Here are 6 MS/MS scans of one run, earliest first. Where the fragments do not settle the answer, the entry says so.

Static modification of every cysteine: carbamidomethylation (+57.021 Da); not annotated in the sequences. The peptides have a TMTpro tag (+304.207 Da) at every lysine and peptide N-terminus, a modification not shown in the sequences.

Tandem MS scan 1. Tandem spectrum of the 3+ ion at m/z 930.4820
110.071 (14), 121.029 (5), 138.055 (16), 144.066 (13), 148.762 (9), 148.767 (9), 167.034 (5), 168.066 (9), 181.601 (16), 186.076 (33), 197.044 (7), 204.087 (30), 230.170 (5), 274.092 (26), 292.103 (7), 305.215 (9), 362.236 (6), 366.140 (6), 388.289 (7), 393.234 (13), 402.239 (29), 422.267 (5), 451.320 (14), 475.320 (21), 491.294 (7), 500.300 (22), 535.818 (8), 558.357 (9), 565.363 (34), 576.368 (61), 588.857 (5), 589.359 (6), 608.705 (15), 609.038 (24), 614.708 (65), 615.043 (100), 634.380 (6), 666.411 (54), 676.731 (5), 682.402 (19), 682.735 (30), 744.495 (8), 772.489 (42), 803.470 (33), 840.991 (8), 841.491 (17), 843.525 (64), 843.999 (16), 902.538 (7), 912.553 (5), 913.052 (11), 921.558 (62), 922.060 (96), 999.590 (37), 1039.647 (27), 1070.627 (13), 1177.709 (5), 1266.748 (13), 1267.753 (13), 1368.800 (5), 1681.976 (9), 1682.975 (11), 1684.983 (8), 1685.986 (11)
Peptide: GLTPVAPVHTNK and O-linked sugar of composition HexNAc1Hex1NeuAc2 (+947.323 Da), position not fixed by the fragments
Est. probability: 90%
Not ruled out: -
What each peak is: 615.04 [Y0+++ isotope] | 922.06 [Y0++ isotope] | 614.71 [Y0+++] | 843.53 [b6] | 921.56 [Y0++] | 576.37 [b3] | 666.41 [y3] | 772.49 [b5] | 999.59 [y6] | 565.36 [y2] | 803.47 [y4] | 186.08 [HexNAc-H2O oxonium] | 204.09 [HexNAc oxonium] | 682.74 [Y1+++ isotope] | 402.24 [y4++] | 1039.65 [b8] | 274.09 [NeuAc-H2O oxonium] | 500.30 [y6++] | 475.32 [b2] | 682.40 [Y1+++] | 138.06 [HexNAc fragment oxonium] | 451.32 [y1] | 110.07 [immonium H] | 393.23 [y4-H2O++] | 1267.75 [y9 isotope] | 1266.75 [y9] | 144.07 [HexNAc fragment oxonium] | 1070.63 [y7] | 168.07 [HexNAc-2H2O oxonium] | 305.22 [whole tag] | 558.36 [b3-H2O] | 744.50 [a5] | 535.82 [y7++] | 491.29 [y6-H2O++] | 292.10 [NeuAc oxonium] | 902.54 [y5] | 589.36 [b9++ isotope] | 366.14 [HexHexNAc oxonium] | 362.24 [b1] | 588.86 [b9++]

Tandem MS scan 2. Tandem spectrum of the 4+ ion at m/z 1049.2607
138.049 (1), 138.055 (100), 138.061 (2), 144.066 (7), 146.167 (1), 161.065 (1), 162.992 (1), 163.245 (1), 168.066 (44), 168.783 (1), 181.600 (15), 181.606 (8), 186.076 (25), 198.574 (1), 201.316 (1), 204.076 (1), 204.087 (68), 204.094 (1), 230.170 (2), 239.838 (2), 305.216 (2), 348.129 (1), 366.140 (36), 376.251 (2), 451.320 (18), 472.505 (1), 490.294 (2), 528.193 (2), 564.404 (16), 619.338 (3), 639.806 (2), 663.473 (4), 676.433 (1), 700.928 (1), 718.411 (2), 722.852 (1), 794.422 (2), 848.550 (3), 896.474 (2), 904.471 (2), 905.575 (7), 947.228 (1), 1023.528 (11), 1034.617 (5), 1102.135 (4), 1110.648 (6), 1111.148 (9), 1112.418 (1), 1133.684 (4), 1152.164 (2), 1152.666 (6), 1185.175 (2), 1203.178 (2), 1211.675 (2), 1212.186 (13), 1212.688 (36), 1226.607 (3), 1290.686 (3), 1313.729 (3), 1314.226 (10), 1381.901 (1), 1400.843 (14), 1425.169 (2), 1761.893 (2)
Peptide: ANTTQPGIVEGGQVLK carrying about 1972 Da of N-glycan of unsettled composition, taking the precursor as the M+2 isotope peak
Est. probability: 90%
Not ruled out: -
What each peak is: 138.06 [HexNAc fragment oxonium] | 204.09 [HexNAc oxonium] | 168.07 [HexNAc-2H2O oxonium] | 366.14 [HexHexNAc oxonium] | 1212.69 [Y1++ isotope] | 186.08 [HexNAc-H2O oxonium] | 451.32 [y1] | 564.40 [y2] | 1400.84 [y11] | 1212.19 [Y1++] | 1314.23 [Y2++ isotope] | 1111.15 [Y0++ isotope] | 905.58 [y6] | 144.07 [HexNAc fragment oxonium] | 1110.65 [Y0++] | 1034.62 [y7] | 663.47 [y3] | 1133.68 [y8] | 1313.73 [Y2++] | 848.55 [y5] | 528.19 [Hex2HexNAc oxonium] | 376.25 [b1] | 490.29 [b2] | 305.22 [whole tag] | 700.93 [y11++]

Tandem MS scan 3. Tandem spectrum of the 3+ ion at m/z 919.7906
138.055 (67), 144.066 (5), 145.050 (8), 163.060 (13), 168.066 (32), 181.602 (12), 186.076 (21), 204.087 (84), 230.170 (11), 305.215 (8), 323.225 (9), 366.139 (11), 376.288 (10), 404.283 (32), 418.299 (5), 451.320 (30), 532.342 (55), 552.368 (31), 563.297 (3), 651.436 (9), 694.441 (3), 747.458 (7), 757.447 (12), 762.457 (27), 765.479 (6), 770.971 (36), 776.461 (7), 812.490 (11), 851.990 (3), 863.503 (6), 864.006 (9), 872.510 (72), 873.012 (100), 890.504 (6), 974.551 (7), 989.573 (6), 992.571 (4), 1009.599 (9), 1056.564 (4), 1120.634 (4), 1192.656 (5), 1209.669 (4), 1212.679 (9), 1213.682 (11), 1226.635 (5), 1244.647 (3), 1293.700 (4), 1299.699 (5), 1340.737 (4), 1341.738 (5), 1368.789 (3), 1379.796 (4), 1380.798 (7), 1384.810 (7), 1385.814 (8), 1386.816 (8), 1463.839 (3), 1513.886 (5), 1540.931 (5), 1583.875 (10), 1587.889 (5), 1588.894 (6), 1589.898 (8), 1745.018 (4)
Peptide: unknown

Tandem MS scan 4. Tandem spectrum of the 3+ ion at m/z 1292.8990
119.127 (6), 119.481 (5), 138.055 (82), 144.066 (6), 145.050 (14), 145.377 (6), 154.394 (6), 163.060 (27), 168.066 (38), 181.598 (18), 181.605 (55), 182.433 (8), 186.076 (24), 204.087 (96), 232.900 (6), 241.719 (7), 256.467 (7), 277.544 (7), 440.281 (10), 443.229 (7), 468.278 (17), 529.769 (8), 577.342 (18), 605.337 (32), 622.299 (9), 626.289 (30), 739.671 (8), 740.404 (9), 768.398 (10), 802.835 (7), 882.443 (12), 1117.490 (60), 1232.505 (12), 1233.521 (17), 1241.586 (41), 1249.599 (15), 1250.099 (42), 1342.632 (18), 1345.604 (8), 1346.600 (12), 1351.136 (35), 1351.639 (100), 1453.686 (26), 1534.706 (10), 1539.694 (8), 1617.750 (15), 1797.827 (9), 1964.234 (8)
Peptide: YHYN[Glycan:HexNAc2Hex6]GTLLDGTAFDNSYSR
Est. probability: 90%
Not ruled out: -
What each peak is: 1351.64 [Y1++ isotope] | 204.09 [HexNAc oxonium] | 138.06 [HexNAc fragment oxonium] | 1117.49 [y10] | 1250.10 [Y0++ isotope] | 168.07 [HexNAc-2H2O oxonium] | 1351.14 [Y1++] | 605.34 [b2] | 626.29 [y5] | 186.08 [HexNAc-H2O oxonium] | 577.34 [a2] | 468.28 [b1] | 1249.60 [Y0++] | 882.44 [b4] | 1346.60 [y12 isotope] | 768.40 [b3] | 440.28 [a1] | 740.40 [a3] | 1345.60 [y12] | 144.07 [HexNAc fragment oxonium]

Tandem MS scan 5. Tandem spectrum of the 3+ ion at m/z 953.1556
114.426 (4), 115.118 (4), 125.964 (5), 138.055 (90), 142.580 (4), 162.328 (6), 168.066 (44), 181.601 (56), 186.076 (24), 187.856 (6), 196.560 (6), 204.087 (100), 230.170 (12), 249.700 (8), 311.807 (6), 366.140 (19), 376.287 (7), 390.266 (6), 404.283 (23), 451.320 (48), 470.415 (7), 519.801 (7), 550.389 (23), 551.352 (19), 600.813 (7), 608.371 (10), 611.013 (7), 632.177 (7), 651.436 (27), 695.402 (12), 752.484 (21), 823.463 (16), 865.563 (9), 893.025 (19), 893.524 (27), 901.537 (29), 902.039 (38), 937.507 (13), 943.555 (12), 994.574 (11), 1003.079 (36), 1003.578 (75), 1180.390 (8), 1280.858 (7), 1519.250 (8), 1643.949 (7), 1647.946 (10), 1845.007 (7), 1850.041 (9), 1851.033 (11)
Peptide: VFGSQN[Glycan:HexNAc2Hex4]LTTVK isolated at M+1
Est. probability: 90%
Not ruled out: -
What each peak is: 204.09 [HexNAc oxonium] | 138.06 [HexNAc fragment oxonium] | 1003.58 [Y1++ isotope] | 451.32 [y1] | 168.07 [HexNAc-2H2O oxonium] | 902.04 [Y0++ isotope] | 1003.08 [Y1++] | 901.54 [Y0++] | 651.44 [y3] | 186.08 [HexNAc-H2O oxonium] | 404.28 [b1] | 550.39 [y2] | 752.48 [y4] | 551.35 [b2] | 366.14 [HexHexNAc oxonium] | 823.46 [b5] | 937.51 [b6] | 695.40 [b4] | 608.37 [b3] | 865.56 [y5] | 376.29 [a1]

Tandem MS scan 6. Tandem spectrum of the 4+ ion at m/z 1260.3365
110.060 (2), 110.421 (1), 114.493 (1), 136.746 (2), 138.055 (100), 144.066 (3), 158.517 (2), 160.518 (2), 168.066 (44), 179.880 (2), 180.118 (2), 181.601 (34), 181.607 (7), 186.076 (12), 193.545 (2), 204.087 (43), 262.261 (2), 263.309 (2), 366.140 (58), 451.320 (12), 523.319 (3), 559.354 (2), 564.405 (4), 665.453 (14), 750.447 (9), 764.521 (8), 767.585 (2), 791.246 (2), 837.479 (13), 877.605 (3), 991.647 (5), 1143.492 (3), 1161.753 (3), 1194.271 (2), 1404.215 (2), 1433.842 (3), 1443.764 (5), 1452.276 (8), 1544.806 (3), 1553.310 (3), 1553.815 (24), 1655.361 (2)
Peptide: AFNISPNDTSSGSCGINLVTLK, glycosylated (about 2134 Da of glycan, composition uncertain), taking the precursor as the M+1 isotope peak
Est. probability: 90%
Not ruled out: -
What each peak is: 138.06 [HexNAc fragment oxonium] | 366.14 [HexHexNAc oxonium] | 168.07 [HexNAc-2H2O oxonium] | 204.09 [HexNAc oxonium] | 1553.82 [Y1++] | 665.45 [y3] | 837.48 [b5] | 186.08 [HexNAc-H2O oxonium] | 451.32 [y1] | 750.45 [b4] | 764.52 [y4] | 1452.28 [Y0++] | 991.65 [y6] | 564.41 [y2] | 1161.75 [y8] | 877.61 [y5] | 523.32 [b2] | 144.07 [HexNAc fragment oxonium] | 1655.36 [Y2++]

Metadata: The sample originates from Mus musculus. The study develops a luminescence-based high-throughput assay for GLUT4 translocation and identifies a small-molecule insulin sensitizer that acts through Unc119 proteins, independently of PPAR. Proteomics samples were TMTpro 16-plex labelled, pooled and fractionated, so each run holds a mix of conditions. Reduction, alkylation, SP3 cleanup, trypsin/Lys-C digestion, TMTpro-16plex labelling, pooling, basic pH reverse-phase fractionation (24 fractions, 12 analysed), stage-tip desalting, LC-MS/MS on Orbitrap Eclipse. Recorded for this sample: multiplex: pooled TMTpro-16plex channels of mixed experimental conditions. Proteolysis was carried out with trypsin. MS2 spectra: HCD, acquired on Orbitrap Eclipse.